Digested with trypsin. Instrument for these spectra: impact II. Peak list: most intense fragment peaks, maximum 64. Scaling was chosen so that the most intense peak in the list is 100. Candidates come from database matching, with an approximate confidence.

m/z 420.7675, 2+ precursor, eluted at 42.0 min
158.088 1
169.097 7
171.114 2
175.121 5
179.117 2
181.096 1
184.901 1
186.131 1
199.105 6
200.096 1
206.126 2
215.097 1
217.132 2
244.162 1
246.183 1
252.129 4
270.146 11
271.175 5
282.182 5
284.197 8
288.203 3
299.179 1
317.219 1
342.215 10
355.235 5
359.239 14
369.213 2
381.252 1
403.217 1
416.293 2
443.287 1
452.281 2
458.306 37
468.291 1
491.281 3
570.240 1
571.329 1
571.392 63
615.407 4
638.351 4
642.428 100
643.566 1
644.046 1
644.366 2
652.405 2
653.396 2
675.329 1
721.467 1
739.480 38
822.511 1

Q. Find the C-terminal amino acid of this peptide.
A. Arginine (R).

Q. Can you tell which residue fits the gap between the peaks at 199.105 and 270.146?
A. Spacing 71.041 -> alanine (A), residue mass 71.037.

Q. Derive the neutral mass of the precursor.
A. Take the m/z, subtract 1.00728, multiply what remains by 2, and you get 839.520 Da.

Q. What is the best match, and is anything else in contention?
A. TPALVALR - confident

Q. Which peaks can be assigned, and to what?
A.
mz,ion
169.097,int PA
171.114,a(2)
175.121,y(1)
181.096,b(2)-18
199.105,b(2)
252.129,b(3)-18
270.146,b(3)
271.175,y(2)-17
282.182,int PAL
284.197,int ALV
288.203,y(2)
342.215,y(3)-17
355.235,int ALVA
359.239,y(3)
381.252,int PALV
458.306,y(4)
571.392,y(5)
642.428,y(6)
739.480,y(7)

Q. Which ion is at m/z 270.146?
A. The ion observed at m/z 270.146 is b(3). It represents the first 3 residues (TPA), charge 1+.

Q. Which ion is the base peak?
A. The signal at m/z 642.428 corresponds to y(6), namely the last 6 residues (ALVALR), charge 1+.

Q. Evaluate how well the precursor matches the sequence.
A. With a calculated m/z of 420.7687, the error comes to -2.9 ppm.